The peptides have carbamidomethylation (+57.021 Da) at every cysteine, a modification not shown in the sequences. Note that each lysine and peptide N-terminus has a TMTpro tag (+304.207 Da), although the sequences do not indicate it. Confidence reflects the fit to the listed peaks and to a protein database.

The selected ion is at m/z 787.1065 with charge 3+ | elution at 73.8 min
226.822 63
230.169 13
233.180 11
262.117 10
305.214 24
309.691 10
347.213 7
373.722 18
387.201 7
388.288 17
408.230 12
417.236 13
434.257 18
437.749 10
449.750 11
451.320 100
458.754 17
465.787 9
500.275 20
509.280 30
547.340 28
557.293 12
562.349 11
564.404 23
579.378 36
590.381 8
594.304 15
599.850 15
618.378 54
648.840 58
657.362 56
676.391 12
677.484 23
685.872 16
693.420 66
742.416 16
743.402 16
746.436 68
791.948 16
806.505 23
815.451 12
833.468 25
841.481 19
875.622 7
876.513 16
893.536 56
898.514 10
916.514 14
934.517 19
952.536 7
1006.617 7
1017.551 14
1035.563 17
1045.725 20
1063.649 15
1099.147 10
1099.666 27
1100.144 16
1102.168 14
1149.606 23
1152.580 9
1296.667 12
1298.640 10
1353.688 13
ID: ELAQSTTNFGISLNQK
Confidence: secure, 99%
Modifications: only the fixed ones | Calculated mass: 2358.3040 Da | Share of listed intensity explained: 51% | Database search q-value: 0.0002 | Source protein: Lipid A deacylase LpxR family protein (Bd1966, Q6MLP1) | Order not shown by the fragments: none
Annotation:
451.320 → y1+
579.378 → y2+
693.420 → y3+
347.213 → y3++
806.505 → y4+
893.536 → y5+
1006.617 → y6+
1063.649 → y7+
434.257 → b1+
547.340 → b2+
618.378 → b3+
746.436 → b4+
833.468 → b5+
934.517 → b6+
1035.563 → b7+
1149.606 → b8+
1296.667 → b9+
1353.688 → b10+
562.349 → y2-NH3+
676.391 → y3-NH3+
876.513 → y5-NH3+
815.451 → b5-H2O+
916.514 → b6-H2O+
1017.551 → b7-H2O+
590.381 → a3+
262.117 → internal NF
305.214 → whole tag

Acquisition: Origin (species): Bdellovibrio bacteriovorus HD100. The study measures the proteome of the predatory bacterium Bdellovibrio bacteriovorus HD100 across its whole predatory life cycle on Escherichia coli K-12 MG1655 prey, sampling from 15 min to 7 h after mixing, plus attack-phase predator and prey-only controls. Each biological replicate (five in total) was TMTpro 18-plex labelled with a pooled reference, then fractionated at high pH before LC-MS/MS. Sample details: strain: HD100 and K-12 MG1655; material: cell pellet; genotype: wild type; medium: Ca/HEPES buffer. Enzymatic digestion was performed using trypsin. Mass spectrometer used: Orbitrap Fusion Lumos.